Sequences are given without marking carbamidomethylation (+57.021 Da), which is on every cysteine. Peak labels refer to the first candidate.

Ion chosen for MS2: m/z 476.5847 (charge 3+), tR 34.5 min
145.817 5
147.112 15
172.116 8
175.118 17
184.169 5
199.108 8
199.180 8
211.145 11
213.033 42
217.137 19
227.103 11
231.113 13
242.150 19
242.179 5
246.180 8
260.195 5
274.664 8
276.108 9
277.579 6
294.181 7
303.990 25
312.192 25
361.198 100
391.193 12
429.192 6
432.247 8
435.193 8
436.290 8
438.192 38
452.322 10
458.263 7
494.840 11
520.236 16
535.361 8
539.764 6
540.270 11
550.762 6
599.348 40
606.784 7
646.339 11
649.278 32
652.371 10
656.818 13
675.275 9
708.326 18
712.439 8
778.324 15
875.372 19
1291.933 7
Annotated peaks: y1 = 175.12, PLT-H2O internal = 294.18, PLT internal = 312.19, y3 = 391.19, y7^2 = 438.19, b4 = 452.32, y4 = 520.24, b5-H2O = 535.36, y5 = 649.28, y6 = 778.32, y7 = 875.37
Top hit: KIPLTPEEESER - 0.99
Chemical formula: C61H102N16O23 | Calculated mass: 1426.7304 Da | Precursor mass error: +1.3 ppm | Share of listed intensity explained: 28% | Bonds covered: 7 of 11 | Protein match: Chromosomal protein D1 (si:ch211-288g17.3, A3KPI6) | Observed mass: 1426.732 Da | Residues the ladder does not order: K1-L4, S10-E11

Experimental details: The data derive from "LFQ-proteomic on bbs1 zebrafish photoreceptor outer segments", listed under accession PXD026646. The sample under study is from Danio rerio. Experimental condition: material: photoreceptor outer segments (retina); genotype: bbs1 knockout; time: adult, 5 months; extract: sucrose gradient enriched outer segments. Cleavage enzyme: trypsin. How were the spectra acquired? On Q Exactive HF, using HCD.